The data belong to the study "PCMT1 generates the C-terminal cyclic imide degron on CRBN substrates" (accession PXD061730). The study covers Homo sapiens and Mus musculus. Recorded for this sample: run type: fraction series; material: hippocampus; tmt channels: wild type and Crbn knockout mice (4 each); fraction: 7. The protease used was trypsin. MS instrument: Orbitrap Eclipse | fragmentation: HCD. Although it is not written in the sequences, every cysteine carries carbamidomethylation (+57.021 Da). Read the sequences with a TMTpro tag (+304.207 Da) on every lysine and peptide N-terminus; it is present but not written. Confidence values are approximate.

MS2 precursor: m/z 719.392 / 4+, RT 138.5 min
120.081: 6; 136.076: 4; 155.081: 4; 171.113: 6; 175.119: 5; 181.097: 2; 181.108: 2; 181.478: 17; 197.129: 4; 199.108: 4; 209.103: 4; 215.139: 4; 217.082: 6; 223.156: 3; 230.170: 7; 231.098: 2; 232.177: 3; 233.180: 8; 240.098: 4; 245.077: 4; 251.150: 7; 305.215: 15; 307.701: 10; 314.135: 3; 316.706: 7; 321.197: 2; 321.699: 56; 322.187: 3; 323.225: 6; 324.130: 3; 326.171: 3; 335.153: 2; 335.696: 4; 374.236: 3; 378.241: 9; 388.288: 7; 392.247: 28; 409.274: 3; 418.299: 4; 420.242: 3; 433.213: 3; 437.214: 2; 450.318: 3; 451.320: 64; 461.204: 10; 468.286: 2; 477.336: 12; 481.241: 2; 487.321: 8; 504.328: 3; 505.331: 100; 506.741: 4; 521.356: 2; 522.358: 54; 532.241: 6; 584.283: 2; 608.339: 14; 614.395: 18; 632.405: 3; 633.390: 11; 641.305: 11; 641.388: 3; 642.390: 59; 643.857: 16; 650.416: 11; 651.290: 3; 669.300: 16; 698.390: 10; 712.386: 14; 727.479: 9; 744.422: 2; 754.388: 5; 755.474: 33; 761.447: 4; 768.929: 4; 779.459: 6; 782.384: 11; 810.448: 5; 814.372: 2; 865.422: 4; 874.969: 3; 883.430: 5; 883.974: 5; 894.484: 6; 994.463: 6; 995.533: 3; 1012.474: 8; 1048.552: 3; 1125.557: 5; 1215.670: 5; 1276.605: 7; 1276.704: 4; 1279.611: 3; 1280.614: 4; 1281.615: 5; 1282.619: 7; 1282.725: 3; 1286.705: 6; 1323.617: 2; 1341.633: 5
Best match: SLHLPTFDAHLTELTDEQAK
Assignment confidence: 99%
Modified residues: only the fixed ones; Calculated monoisotopic mass: 2873.5420 Da; Share of listed intensity explained: 74%; Bond coverage: 15 of 19; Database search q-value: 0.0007; Cleavage: one end was not made by the enzyme; Order not shown by the fragments: P5-D8, T12-E13
Fragment annotation:
- 451.32: y1+
- 522.36: y2+
- 650.42: y3+
- 779.46: y4+
- 894.48: y5+
- 995.53: y6+
- 392.25: b1+
- 505.33: b2+
- 642.39: b3+
- 321.70: b3++
- 755.47: b4+
- 378.24: b4++
- 1215.67: b8+
- 608.34: b8++
- 1286.71: b9+
- 643.86: b9++
- 712.39: b10++
- 768.93: b11++
- 883.97: b13++
- 1048.55: b16++
- 632.41: y3-H2O+
- 633.39: y3-NH3+
- 761.45: y4-H2O+
- 487.32: b2-H2O+
- 468.29: b6-H2O++
- 810.45: b12-H2O++
- 874.97: b13-H2O++
- 477.34: a2+
- 614.40: a3+
- 727.48: a4+
- 171.11: internal PT-CO
- 181.10: internal PT-H2O
- 181.11: internal AH-CO
- 197.13: internal LT-H2O
- 199.11: internal PT
- 209.10: internal AH
- 215.14: internal LT
- 217.08: internal TD
- 223.16: internal LH-CO
- 231.10: internal TE
- 245.08: internal DE
- 251.15: internal LH
- 322.19: internal AHL
- 324.13: internal DAH
- 437.21: internal DAHL
- 461.20: internal PTFD
- 481.24: internal HLTE
- 532.24: internal PTFDA
- 669.30: internal PTFDAH
- 120.08: immonium F
- 305.22: tag ion